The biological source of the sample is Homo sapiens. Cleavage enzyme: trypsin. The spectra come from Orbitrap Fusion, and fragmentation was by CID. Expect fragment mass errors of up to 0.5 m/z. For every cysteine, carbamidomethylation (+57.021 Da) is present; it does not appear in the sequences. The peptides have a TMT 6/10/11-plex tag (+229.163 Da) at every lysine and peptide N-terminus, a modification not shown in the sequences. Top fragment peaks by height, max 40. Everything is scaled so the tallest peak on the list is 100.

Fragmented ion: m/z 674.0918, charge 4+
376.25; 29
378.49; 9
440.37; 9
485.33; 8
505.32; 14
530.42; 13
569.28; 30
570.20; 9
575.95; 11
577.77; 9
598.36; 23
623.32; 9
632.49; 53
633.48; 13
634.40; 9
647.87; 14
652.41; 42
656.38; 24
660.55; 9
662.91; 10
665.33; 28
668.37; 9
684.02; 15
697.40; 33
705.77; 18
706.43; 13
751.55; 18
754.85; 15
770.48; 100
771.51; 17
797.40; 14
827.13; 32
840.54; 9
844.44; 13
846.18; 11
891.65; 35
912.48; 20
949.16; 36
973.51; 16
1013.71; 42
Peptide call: SDMKETIFELEDEVEQHR
Match confidence: 99%
Modifications: only the fixed ones; Elemental formula: C110[13C]8H187N27[15N]2O40S; Theoretical neutral mass: 2692.3420 Da; Bonds covered: 10 of 17; Organism: Homo sapiens; Neutral mass: 2692.338 Da; Residues whose order the peaks leave open: S1-D2, M3-T6, F8-E9, Q16-R18
Assignments: 440.37 (y3 +QHR); 569.28 (y4 +E); 668.37 (y5 +V); 797.40 (y6 +E); 912.48 (y7 +D); 577.77 (y9++ +LE); 754.85 (y16+++); 575.95 (b6++); 632.49 (b7++ +I); 770.48 (b9++ +FE); 827.13 (b10++ +L); 891.65 (b11++ +E); 949.16 (b12++ +D); 1013.71 (b13++ +E); 570.20 (y4 M+1)